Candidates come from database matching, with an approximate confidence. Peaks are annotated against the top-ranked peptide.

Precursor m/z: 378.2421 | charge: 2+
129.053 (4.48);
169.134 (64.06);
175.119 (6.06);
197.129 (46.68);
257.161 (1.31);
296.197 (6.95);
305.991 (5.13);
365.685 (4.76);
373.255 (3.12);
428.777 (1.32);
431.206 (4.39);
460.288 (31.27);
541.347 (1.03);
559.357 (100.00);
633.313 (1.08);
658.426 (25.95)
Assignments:
175.12,y1
373.26,y3
460.29,y4
559.36,y5
658.43,y6
197.13,b2
296.20,b3
257.16,y2-NH3
541.35,y5-H2O
169.13,a2
Leading candidate: PVVSVVR (prob. 99%)
Molecular formula: C34H62N10O9 | Matched intensity: 93% | Bond coverage: 5 of 6 | Source protein: Exosome complex component CSL4 (EXOSC1, Q9Y3B2) | Location: 51-57 | Neutral mass: 754.470 Da

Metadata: This sample is of Homo sapiens origin. Peptide fragmentation: HCD.